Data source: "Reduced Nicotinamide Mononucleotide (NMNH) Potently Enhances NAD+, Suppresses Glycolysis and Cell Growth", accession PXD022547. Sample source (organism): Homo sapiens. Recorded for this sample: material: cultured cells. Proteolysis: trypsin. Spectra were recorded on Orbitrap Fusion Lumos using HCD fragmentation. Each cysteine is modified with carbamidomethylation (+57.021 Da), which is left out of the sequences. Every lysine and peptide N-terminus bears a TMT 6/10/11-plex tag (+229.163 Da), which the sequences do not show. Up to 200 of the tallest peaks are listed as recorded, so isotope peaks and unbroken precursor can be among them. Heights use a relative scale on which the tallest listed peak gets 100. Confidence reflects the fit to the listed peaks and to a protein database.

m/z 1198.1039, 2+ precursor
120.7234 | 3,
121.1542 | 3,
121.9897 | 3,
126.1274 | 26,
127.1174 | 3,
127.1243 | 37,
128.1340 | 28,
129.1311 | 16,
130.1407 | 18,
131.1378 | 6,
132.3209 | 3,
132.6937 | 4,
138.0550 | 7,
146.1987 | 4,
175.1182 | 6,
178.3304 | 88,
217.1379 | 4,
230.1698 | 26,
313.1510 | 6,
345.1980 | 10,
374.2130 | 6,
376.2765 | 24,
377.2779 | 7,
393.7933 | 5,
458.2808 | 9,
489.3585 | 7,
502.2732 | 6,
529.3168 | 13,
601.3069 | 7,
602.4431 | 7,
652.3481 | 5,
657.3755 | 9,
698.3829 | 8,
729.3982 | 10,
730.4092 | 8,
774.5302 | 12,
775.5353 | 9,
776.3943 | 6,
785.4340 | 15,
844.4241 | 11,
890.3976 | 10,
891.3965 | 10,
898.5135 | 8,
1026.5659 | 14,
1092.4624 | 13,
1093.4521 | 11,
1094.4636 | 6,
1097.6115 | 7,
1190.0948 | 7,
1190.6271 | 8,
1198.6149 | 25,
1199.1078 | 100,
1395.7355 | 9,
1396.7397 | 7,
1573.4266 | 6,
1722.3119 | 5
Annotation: 126.1274 (reporter ion) | 127.1243 (reporter ion) | 128.1340 (reporter ion) | 129.1311 (reporter ion) | 130.1407 (reporter ion) | 131.1378 (reporter ion) | 230.1698 (tag ion) | 376.2765 (y_1) | 377.2779 (y_1 iso1) | 489.3585 (y_2) | 602.4431 (y_3) | 774.5302 (y_5) | 775.5353 (y_5 iso1) | 890.3976 (b_7) | 891.3965 (b_7 iso1) | 1092.4624 (b_9)
Best match: GTGQSDDSDIWDDTALIK
Est. probability: 90%
Modifications: only the fixed ones; Share of listed intensity explained: 35%; Cleavages seen: 6 of 17; Order not fixed by the main ion series: G1-D7, S8-D9, I10-D13, T14-A15